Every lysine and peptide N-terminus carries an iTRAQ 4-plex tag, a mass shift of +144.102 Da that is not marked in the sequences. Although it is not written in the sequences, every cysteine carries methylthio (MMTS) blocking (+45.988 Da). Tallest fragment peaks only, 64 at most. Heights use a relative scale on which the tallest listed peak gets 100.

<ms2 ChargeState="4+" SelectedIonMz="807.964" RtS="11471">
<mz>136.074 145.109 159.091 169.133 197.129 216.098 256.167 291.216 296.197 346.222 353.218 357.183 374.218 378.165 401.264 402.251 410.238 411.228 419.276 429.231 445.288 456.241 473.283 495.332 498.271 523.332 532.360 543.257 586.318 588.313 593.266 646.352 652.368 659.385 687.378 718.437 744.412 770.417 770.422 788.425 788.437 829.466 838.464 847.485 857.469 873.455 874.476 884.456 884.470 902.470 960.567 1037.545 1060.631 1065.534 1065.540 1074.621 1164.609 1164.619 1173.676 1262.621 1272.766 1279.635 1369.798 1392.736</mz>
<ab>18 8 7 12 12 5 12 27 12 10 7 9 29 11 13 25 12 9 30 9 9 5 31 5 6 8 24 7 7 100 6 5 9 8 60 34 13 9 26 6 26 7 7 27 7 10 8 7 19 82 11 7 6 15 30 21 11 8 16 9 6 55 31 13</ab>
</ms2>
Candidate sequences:
1. TGAVDVTNYVDLLVGVVPVVNLEWIQK - 99%
Calculated monoisotopic mass: 3227.8049 Da
Explained intensity: 80%
Cleavages seen: 20 of 26
Organism: Acidithiobacillus ferrooxidans
Residues whose order the peaks leave open: T1-A3, L13-V17
Annotated peaks: Y immonium (136.074), tag ion (145.109), W immonium (159.091), internal-VP-CO (169.133), internal-VP (197.129), internal-TN (216.098), internal-VGV (256.167), y1 (291.216), internal-VVP (296.197), a3 (346.222), internal-GVVP (353.218), b3 (374.218), internal-YVD (378.165), y2-H2O (401.264), y2-NH3 (402.251), internal-PVVN (410.238), y2 (419.276), a4 (445.288), b4 (473.283), y3 (532.360), internal-NLEW (543.257), b5 (588.313), internal-PVVNLE (652.368), a6 (659.385), b6 (687.378), y4 (718.437), b7-H2O (770.417), b7 (788.425), y5-H2O (829.466), y5 (847.485), a8 (874.476), b8-H2O (884.456), b8 (902.470), y6 (960.567), a9 (1037.545), b9 (1065.534), y7 (1074.621), b10 (1164.609), y8 (1173.676), b11-NH3 (1262.621), y9 (1272.766), b11 (1279.635), y10 (1369.798), b12 (1392.736)

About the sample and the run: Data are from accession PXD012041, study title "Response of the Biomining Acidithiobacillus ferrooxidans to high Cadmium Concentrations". The sample comes from Acidithiobacillus ferrooxidans ATCC 53993. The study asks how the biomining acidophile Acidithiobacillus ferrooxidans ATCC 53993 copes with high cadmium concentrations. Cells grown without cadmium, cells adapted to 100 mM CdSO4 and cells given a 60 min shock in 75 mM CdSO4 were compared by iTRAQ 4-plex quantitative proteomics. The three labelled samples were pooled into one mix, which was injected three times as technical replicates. Enzyme: trypsin. Instrument | TripleTOF 5600.